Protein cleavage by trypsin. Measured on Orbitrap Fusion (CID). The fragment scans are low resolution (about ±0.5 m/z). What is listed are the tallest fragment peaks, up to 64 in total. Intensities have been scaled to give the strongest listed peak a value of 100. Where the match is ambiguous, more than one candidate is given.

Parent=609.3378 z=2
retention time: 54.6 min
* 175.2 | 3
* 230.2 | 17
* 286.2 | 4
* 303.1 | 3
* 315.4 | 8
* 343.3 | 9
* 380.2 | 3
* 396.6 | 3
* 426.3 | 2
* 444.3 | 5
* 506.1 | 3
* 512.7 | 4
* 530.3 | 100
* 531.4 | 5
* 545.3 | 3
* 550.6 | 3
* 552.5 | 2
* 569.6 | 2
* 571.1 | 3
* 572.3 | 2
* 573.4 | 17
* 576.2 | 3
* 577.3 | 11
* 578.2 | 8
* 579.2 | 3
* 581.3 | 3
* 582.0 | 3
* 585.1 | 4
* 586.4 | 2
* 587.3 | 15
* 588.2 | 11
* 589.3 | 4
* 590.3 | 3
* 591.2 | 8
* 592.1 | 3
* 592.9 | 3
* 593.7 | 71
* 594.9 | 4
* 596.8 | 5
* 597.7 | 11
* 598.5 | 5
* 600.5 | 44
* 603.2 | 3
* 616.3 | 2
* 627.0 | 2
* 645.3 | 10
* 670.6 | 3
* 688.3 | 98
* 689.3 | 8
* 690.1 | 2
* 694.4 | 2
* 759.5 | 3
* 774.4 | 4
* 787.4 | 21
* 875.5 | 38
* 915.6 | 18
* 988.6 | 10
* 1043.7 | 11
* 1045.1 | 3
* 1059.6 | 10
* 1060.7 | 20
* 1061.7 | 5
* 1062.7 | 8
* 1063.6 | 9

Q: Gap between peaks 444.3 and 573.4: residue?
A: The gap equals 129.1 and corresponds to glutamate (E), which has a residue mass of 129.0.

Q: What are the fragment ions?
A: 175.2: y1, 303.1: y2, 530.3: y4, 645.3: y5, 774.4: y6, 875.5: y7, 343.3: b1, 444.3: b2, 573.4: b3, 688.3: b4, 787.4: b5, 915.6: b6, 1043.7: b7, 286.2: y2-NH3, 426.3: b2-H2O, 315.4: a1, 545.3: a3, 600.5: prec-H2O++, 531.4: y4 isotope, 689.3: b4 isotope

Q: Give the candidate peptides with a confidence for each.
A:
#1 [TMT6plex]-ITEDVQQR | confident

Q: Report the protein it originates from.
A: Dynein regulatory complex protein 1 (PAPYR_6946, A0ABQ8UGR8), residues 14 to 21.

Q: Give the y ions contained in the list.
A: y1, y2, y4, y5, y6 and y7.